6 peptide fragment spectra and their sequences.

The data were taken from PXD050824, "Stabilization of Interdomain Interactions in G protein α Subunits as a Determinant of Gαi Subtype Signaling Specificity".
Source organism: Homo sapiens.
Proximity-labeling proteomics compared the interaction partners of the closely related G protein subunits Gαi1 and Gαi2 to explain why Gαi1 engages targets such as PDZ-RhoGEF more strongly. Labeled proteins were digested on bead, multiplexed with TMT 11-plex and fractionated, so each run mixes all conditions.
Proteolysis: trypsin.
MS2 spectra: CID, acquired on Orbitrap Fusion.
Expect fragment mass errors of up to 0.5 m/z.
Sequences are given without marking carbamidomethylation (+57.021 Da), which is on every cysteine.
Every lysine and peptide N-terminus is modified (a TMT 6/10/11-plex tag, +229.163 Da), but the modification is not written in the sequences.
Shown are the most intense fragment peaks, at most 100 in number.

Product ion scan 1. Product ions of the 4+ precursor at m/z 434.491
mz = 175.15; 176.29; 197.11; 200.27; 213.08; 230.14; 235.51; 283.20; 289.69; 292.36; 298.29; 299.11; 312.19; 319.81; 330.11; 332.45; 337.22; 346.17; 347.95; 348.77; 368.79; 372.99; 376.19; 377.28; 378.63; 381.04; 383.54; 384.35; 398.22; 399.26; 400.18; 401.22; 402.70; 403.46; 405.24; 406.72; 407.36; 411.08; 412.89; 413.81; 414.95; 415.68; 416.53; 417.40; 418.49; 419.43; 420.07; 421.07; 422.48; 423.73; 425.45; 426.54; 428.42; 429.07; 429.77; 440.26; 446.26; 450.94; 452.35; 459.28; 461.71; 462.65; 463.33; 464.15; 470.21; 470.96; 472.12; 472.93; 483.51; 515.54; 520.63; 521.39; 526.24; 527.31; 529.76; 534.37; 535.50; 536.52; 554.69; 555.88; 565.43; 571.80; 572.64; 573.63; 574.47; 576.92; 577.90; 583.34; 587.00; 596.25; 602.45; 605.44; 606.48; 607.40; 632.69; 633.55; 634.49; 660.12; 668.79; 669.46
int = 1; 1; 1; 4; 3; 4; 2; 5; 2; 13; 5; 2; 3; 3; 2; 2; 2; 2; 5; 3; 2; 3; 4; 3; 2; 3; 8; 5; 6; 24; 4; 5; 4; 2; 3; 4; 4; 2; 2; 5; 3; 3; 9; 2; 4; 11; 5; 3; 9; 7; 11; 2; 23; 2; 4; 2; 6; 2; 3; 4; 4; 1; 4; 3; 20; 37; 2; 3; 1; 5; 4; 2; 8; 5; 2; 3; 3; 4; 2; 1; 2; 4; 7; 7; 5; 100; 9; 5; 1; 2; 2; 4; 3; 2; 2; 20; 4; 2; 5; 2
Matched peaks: {"y(5)^2+": 292.36, "y(2)": 312.19, "y(3)": 399.26, "y(3) isotope": 400.18, "y(4)": 470.21, "b(7)^2+": 470.96, "b(9)^2+": 576.92, "y(5)": 583.34, "b(10)^2+": 633.55}
Putative peptide: PRPATSTPDLASHR
Confidence: firm, 99%
Monoisotopic mass: 1733.9376 Da
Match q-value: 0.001
Measured neutral mass: 1733.935 Da
Order taken from the database: P1-T7, P8-D9, H13-R14

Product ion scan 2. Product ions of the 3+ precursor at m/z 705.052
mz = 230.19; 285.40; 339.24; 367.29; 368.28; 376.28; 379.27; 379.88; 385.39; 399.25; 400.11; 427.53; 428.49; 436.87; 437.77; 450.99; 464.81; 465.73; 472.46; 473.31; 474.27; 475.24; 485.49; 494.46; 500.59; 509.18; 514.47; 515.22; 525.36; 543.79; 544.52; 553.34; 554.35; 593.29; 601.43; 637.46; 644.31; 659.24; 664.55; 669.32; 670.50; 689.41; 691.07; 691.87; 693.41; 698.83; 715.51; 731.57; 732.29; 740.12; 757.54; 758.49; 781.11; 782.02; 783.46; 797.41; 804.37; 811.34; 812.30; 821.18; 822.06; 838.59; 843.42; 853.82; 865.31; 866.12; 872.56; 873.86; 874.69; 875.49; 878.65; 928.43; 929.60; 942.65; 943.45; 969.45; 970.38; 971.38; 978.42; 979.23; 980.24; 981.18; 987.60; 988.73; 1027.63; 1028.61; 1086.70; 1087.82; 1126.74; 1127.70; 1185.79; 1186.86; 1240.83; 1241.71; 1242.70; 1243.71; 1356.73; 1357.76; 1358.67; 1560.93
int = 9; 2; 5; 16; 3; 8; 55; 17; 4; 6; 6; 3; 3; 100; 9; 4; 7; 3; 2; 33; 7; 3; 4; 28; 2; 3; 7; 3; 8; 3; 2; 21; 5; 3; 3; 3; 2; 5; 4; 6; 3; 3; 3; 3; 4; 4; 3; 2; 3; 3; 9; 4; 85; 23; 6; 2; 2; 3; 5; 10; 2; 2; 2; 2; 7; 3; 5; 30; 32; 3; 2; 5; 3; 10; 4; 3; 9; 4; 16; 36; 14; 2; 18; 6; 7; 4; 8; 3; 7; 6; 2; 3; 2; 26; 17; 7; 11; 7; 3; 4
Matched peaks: {"a(1)": 339.24, "b(1)": 367.29, "b(1) isotope": 368.28, "y(1)": 376.28, "y(5)^2+": 379.27, "y(6)^2+": 436.87, "b(5)^2+": 464.81, "y(2)": 473.31, "y(2) isotope": 474.27, "y(7)^2+": 494.46, "a(2)": 525.36, "b(2)": 553.34, "b(2) isotope": 554.35, "y(5)": 757.54, "y(5) isotope": 758.49, "y(12)^2+": 781.11, "b(4)": 797.41, "b(12)^2+": 821.18, "y(6)": 872.56, "y(13)^2+": 873.86, "b(5)": 928.43, "b(5) isotope": 929.60, "y(7)": 987.60, "y(7) isotope": 988.73, "b(6)": 1027.63, "b(6) isotope": 1028.61, "y(8)": 1086.70, "y(8) isotope": 1087.82, "b(7)": 1126.74, "b(7) isotope": 1127.70, "y(9)": 1185.79, "b(8)": 1241.71, "b(8) isotope": 1242.70, "b(9)": 1356.73, "b(9) isotope": 1357.76, "y(12)": 1560.93}
Putative peptide: HWPFMVVN(+0.98)DAGRPK
Confidence: good, 90%
Monoisotopic mass: 2112.1344 Da
Measured neutral mass: 2112.134 Da
Order taken from the database: P3-F4, A10-R12

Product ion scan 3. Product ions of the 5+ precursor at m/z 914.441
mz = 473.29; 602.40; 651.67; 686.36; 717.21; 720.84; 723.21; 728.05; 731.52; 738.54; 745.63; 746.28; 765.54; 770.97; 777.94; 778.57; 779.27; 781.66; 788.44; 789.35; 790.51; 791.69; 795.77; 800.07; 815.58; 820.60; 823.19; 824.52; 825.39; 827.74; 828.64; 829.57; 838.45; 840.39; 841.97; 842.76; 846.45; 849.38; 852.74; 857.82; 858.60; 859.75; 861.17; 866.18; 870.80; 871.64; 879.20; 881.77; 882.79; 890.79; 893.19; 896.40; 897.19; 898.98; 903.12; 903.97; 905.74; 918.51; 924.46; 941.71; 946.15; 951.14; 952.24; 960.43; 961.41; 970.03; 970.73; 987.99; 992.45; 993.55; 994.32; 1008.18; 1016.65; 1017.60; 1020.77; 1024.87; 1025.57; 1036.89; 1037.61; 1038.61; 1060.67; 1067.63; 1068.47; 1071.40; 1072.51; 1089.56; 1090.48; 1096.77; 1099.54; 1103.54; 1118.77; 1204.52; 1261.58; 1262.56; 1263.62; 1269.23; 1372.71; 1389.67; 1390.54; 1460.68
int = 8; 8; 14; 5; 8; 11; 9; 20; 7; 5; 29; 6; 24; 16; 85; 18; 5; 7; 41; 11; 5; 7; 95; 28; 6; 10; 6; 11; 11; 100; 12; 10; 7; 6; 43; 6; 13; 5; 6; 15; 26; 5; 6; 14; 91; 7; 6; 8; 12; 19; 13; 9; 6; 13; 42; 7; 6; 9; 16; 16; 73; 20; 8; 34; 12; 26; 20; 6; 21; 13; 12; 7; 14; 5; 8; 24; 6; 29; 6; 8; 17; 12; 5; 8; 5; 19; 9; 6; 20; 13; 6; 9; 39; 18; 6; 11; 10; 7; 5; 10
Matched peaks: {"y(4)": 473.29, "y(5)": 602.40, "b(9)^2+": 651.67, "y(6)": 731.52, "b(11)^2+": 765.54, "y(7)": 788.44, "y(7) isotope": 789.35, "b(15)^2+": 951.14, "y(9)": 960.43, "y(9) isotope": 961.41, "b(16)^2+": 1016.65, "b(26)^3+": 1036.89, "y(10)": 1089.56, "y(10) isotope": 1090.48, "y(11)": 1204.52, "y(12)": 1261.58, "y(12) isotope": 1262.56, "y(13)": 1389.67, "y(13) isotope": 1390.54, "y(14)": 1460.68}
Putative peptide: AGTGLKGEEVEGAGWMPGREPTTHAEAQGDEGDGEEGLQR at M+1
Confidence: good, 85%
Could also be: something else (speculative, 15%)
Monoisotopic mass: 4566.1723 Da
Measured neutral mass: 4567.169 Da (M+1 peak)
Order taken from the database: A1-E9, V10-E11, G12-W15, P17-E26, G32-D33, G37-R40

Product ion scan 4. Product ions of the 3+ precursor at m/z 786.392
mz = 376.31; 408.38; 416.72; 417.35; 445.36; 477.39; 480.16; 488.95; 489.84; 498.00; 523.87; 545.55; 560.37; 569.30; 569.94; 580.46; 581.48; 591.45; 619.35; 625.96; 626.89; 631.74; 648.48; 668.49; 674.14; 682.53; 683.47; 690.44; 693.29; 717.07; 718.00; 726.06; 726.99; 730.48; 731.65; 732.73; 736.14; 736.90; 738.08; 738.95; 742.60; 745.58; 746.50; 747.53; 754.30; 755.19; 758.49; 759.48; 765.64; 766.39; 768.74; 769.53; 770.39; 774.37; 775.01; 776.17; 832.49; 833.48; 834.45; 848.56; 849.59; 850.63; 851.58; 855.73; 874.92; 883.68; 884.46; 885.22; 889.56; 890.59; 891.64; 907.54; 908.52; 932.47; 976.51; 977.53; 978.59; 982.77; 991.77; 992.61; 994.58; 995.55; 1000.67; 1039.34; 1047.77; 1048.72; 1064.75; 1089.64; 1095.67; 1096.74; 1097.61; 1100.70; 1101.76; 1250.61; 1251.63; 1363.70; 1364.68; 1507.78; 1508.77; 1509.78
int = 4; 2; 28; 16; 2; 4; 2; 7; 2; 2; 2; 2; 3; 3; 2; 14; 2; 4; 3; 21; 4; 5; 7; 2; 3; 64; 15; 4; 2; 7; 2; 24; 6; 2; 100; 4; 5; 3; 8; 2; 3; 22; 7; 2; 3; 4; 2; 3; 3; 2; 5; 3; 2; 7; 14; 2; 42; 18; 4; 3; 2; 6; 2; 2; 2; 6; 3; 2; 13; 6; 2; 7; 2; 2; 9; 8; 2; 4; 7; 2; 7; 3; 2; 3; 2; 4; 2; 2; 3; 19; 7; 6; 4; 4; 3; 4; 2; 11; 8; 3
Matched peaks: {"y(1)": 376.31, "b(9)^2+": 569.30, "y(3)": 591.45, "b(4)": 619.35, "b(10)^2+": 625.96, "y(4)": 648.48, "b(11)^2+": 682.53, "b(5)": 690.44, "b(12)^2+": 726.06, "b(13)-H2O^2+": 745.58, "y(5)-H2O": 832.49, "b(7)": 848.56, "y(5)": 850.63, "y(5) isotope": 851.58, "y(6)-H2O": 889.56, "y(6)": 907.54, "y(6) isotope": 908.52, "y(7)-H2O": 976.51, "y(7)": 994.58, "y(7) isotope": 995.55, "y(8)-H2O": 1089.64, "b(10)": 1250.61, "b(10) isotope": 1251.63, "b(11)": 1363.70, "b(11) isotope": 1364.68, "b(13)": 1507.78, "b(13) isotope": 1508.77}
Putative peptide: SCAAAGTECLISGW(+15.99)GNTK
Confidence: good, 90%
Monoisotopic mass: 2356.1557 Da
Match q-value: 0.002
Measured neutral mass: 2356.154 Da
Order taken from the database: S1-A4, G6-T7, E8-C9, N16-T17

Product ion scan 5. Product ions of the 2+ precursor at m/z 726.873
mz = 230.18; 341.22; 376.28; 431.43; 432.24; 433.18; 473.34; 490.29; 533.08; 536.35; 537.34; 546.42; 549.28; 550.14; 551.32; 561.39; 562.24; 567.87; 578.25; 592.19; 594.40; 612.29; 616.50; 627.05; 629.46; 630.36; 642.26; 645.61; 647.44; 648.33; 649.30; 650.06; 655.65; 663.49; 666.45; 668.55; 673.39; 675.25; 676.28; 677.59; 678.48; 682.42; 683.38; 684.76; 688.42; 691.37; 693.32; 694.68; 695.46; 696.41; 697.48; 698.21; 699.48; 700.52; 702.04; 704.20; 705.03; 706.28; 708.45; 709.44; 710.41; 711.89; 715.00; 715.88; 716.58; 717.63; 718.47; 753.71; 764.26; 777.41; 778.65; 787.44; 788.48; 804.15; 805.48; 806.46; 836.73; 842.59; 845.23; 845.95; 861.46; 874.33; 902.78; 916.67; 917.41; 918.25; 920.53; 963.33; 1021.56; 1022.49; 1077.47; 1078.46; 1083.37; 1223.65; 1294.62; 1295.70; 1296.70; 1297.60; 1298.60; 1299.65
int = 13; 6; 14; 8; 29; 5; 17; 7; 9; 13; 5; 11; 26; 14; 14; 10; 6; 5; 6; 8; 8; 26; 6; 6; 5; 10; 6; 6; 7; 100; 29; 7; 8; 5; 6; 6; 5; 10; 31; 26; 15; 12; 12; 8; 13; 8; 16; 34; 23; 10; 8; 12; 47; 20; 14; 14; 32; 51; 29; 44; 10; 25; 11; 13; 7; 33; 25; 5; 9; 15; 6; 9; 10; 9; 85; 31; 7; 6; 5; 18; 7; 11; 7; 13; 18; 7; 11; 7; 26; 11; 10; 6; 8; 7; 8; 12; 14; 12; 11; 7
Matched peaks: {"y(1)": 376.28, "b(2)": 432.24, "b(2) isotope": 433.18, "y(2)-NH3": 473.34, "y(2)": 490.29, "b(4)-H2O": 630.36, "b(4)": 648.33, "b(4) isotope": 649.30, "y(3)": 676.28, "precursor-H2O^2+": 717.63, "b(5)": 777.41, "y(4)-H2O": 787.44, "y(4)-NH3": 788.48, "y(4)": 805.48, "y(4) isotope": 806.46, "y(5)": 920.53, "b(6)": 963.33, "y(6)": 1021.56, "y(6) isotope": 1022.49, "b(7)": 1077.47, "b(7) isotope": 1078.46}
Putative peptide: SDTN(+0.98)EWNK
Confidence: firm, 99%
Monoisotopic mass: 1451.7298 Da
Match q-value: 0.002
Measured neutral mass: 1451.731 Da
Order taken from the database: S1-D2

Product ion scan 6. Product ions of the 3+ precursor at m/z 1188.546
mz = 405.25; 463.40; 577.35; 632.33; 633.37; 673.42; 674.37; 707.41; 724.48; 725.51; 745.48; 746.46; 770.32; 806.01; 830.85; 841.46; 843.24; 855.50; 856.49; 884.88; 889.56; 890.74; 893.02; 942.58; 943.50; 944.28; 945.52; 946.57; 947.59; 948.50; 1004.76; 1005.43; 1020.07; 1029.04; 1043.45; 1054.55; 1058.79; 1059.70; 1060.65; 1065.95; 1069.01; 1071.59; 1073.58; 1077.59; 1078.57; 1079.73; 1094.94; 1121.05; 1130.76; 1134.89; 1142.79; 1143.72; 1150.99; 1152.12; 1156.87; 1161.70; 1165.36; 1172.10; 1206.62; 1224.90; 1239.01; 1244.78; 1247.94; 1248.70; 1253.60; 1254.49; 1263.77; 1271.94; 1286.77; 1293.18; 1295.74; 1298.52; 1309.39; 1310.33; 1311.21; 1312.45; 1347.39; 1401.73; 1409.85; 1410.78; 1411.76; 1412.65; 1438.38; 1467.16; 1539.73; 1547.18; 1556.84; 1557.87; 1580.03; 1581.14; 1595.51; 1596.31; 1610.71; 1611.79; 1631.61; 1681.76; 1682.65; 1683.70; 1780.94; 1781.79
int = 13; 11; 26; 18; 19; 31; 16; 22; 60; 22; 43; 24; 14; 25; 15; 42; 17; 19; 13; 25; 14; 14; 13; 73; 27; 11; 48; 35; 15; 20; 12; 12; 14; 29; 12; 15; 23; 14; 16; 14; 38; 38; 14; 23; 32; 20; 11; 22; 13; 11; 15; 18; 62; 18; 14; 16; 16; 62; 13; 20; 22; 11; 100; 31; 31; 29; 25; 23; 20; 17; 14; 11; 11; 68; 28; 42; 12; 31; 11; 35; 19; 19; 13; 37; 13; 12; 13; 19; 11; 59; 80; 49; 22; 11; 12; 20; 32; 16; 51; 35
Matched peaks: {"y(3)": 405.25, "y(5)": 632.33, "b(4)": 673.42, "b(4) isotope": 674.37, "y(6)": 745.48, "y(6) isotope": 746.46, "b(6)": 889.56, "y(8)": 945.52, "y(8) isotope": 946.57, "y(9)": 1058.79, "y(9) isotope": 1059.70, "b(8)-H2O": 1073.58, "b(17)^2+": 1077.59, "b(18)^2+": 1150.99, "y(12) or b(23)^2+": 1409.85, "b(26)^2+": 1580.03, "b(13)": 1681.76}
Putative peptide: QTDVSEDSNDDMDEDEVFGFISLLNLTER at M+1
Confidence: good, 85%
Could also be: something else (speculative, 15%)
Monoisotopic mass: 3561.6144 Da
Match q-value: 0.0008
Measured neutral mass: 3562.616 Da (M+1 peak)
Order taken from the database: Q1-V4, S5-E6, D7-D13, E14-V17, G19-F20, S22-L23, N25-L26, T27-R29